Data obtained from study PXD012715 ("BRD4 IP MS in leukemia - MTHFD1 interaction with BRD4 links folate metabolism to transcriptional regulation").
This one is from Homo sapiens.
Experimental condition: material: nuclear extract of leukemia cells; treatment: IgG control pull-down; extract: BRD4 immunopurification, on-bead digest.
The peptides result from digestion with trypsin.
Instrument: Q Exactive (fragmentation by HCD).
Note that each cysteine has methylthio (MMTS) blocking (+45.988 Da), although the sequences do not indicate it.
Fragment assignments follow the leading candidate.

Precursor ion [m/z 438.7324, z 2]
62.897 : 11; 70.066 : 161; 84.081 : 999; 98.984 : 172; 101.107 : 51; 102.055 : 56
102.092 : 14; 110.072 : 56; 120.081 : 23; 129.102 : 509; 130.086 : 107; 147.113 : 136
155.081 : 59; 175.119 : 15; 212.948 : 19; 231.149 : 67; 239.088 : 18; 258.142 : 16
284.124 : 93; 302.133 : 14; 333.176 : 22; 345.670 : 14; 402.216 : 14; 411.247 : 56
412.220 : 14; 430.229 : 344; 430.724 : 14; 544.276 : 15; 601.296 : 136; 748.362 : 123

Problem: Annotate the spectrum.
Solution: 147.11 y1 +K, 333.18 y3 +GE, 430.23 y4 +P, 544.28 y5 +N, 601.30 y6 +G, 748.36 y7 +F, 129.10 y1-H2O, 130.09 y1-NH3, 258.14 y2-H2O, 412.22 y4-H2O, 101.11 a1, 284.12 internal-PGE, 70.07 immonium P, 84.08 immonium K-NH3, 102.06 immonium E, 120.08 immonium F

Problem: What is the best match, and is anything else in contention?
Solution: KFGNPGEK - 99%